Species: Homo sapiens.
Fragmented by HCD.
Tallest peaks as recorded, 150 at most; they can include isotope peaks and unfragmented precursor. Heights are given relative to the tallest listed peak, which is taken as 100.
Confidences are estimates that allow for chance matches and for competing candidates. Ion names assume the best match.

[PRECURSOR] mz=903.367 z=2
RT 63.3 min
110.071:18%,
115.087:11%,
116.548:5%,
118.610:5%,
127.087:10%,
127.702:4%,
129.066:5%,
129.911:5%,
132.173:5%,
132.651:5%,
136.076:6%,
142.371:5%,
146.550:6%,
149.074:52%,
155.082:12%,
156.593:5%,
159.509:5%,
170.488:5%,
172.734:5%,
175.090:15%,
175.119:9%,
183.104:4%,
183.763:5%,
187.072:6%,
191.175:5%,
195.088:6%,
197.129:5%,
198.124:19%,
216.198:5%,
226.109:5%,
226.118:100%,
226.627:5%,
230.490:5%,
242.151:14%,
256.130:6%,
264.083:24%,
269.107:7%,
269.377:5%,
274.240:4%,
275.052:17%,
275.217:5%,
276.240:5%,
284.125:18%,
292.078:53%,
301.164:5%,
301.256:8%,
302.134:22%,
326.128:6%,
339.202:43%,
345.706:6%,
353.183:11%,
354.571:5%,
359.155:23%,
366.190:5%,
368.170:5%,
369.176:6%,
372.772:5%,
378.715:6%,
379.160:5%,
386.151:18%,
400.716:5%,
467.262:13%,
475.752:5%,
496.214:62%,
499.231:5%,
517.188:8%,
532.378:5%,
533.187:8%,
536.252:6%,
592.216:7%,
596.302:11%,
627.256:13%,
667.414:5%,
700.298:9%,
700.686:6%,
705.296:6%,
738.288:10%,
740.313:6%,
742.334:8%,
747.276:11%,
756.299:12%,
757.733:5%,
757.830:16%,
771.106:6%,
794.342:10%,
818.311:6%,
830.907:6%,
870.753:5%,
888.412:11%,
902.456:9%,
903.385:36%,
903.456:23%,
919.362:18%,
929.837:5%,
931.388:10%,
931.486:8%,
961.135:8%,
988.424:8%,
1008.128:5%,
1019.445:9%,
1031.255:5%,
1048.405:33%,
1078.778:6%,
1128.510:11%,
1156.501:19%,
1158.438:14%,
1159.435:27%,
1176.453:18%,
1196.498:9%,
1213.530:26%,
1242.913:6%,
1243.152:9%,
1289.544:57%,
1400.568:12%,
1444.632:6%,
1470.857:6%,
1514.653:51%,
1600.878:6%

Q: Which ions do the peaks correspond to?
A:
H immonium: 110.071
int(GP-CO): 127.087
Y immonium: 136.076
int(GP): 155.082
y2-H2O: 187.072
int(HG): 195.088
int(PQ-CO): 198.124
int(PQ): 226.118
int(QL): 242.151
a2: 264.083
int(MH): 269.107
y3-H2O: 284.125
b2: 292.078
y3: 302.134
int(MHG): 326.128
int(PQL): 339.202
y4: 359.155
int(C[Carbamidomethyl]PQ): 386.151
int(PQLQ): 467.262
y5: 496.214
int(C[Carbamidomethyl]PQL): 499.231
b4: 517.188
int(PQLQQ[Deamidated]): 596.302
y6: 627.256
y12-H2O(2+): 700.298
y7-H2O: 738.288
b6-H2O: 740.313
y7: 756.299
y13(2+): 757.830
y8: 919.362
y9: 1048.405
y10-NH3: 1159.435
y10: 1176.453
y11: 1289.544
y12-NH3: 1400.568
y13: 1514.653

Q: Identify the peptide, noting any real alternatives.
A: MC[Carbamidomethyl]PQLQQ[Deamidated]YEMHGPEG
Assignment confidence: almost certain
Other candidates: none close

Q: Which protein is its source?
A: Alpha-2-macroglobulin (A2M, P01023), residues 688 to 702.